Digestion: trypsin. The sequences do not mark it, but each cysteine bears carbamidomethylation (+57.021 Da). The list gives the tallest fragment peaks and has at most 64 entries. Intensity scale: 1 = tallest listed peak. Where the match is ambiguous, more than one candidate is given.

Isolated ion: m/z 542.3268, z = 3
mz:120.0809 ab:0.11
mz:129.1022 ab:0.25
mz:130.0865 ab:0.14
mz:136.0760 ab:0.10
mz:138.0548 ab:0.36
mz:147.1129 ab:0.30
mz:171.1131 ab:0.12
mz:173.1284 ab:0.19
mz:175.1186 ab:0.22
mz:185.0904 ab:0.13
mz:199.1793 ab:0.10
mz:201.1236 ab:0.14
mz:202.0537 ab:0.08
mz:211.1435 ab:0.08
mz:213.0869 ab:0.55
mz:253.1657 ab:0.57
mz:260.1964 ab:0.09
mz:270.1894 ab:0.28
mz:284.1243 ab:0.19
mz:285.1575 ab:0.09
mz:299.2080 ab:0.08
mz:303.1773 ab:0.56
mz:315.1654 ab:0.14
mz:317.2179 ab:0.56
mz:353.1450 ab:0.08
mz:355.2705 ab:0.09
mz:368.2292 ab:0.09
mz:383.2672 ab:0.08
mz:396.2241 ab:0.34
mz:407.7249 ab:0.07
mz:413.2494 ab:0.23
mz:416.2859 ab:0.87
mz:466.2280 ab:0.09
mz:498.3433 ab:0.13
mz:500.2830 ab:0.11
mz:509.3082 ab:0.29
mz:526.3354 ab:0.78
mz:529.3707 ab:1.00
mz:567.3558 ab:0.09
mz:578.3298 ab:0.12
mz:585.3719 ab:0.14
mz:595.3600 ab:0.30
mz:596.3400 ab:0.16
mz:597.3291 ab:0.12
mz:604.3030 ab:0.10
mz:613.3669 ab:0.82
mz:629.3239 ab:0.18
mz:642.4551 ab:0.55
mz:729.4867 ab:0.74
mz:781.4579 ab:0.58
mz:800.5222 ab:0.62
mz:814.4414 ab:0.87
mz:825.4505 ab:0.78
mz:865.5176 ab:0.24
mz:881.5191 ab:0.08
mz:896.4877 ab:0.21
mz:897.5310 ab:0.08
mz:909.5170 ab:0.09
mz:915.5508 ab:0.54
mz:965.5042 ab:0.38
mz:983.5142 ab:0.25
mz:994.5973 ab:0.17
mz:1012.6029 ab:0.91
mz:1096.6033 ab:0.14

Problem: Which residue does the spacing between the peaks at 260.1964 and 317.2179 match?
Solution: A residue mass of 57.0215, that of glycine (G), matches the observed gap of 57.0215.

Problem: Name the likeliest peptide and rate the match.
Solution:
1) KGINLSPDASLIVGLK: firm, 99%

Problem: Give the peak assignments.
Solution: 147.11 -> y1; 260.20 -> y2; 317.22 -> y3; 416.29 -> y4; 529.37 -> y5; 642.46 -> y6; 729.49 -> y7; 800.52 -> y8; 915.55 -> y9; 1012.60 -> y10; 299.21 -> b3; 413.25 -> b4; 526.34 -> b5; 613.37 -> b6; 825.45 -> b8; 896.49 -> b9; 983.51 -> b10; 1096.60 -> b11; 129.10 -> y1-H2O; 130.09 -> y1-NH3; 994.60 -> y10-H2O; 396.22 -> b4-NH3; 509.31 -> b5-NH3; 595.36 -> b6-H2O; 596.34 -> b6-NH3; 965.50 -> b10-H2O; 498.34 -> a5; 585.37 -> a6; 171.11 -> int(GI); 173.13 -> int(LS-CO); 185.09 -> int(SP); 201.12 -> int(LS); 213.09 -> int(PD); 284.12 -> int(PDA); 285.16 -> int(GIN); 315.17 -> int(NLS); 383.27 -> int(LIVG)

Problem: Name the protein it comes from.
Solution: Heme haloperoxidase family profile domain-containing protein (SMACR_05111, A0A8S8ZRH4), residues 87 to 102.